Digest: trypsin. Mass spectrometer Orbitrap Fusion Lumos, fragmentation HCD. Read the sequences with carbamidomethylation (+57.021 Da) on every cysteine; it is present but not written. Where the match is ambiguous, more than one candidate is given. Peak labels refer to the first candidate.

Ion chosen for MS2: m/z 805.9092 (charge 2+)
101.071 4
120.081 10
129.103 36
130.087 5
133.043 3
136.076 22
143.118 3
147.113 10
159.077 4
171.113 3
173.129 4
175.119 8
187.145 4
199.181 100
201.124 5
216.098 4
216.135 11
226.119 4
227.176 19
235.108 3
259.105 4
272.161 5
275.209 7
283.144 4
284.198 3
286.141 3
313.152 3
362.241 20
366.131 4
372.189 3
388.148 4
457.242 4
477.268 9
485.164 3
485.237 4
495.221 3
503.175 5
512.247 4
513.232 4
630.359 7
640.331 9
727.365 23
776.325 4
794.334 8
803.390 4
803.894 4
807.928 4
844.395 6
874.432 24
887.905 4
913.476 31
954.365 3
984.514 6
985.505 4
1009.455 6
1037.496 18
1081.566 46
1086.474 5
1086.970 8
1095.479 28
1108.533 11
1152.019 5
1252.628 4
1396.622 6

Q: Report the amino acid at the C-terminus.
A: R, arginine.

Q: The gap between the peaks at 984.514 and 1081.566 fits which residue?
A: The two peaks differ by 97.052; this matches proline (P), residue mass 97.053.

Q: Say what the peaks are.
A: 175.12 = y1, 630.36 = y6, 913.48 = y9, 457.24 = y9++, 984.51 = y10, 1081.57 = y11, 1252.63 = y13, 159.08 = b2, 272.16 = b3, 512.25 = b6-H2O, 513.23 = b6-NH3, 259.11 = internal-SGN, 372.19 = internal-LSGN

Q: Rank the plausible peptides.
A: SALSGNPAPADAAEALR
Assignment confidence: very high, 99%
Also possible: none
Probable second peptide in the scan: IIGDNTDKYCQAYFSYDSKK, charge 3, m/z 806.04; its peaks: 147.11 = y1, 227.18 = b2, 275.21 = y2, 284.20 = b3, 362.24 = y3, 477.27 = y4, 640.33 = y5, 727.37 = y6, 874.43 = y7, 1037.50 = y8, 1108.53 = y9, 1396.62 = y11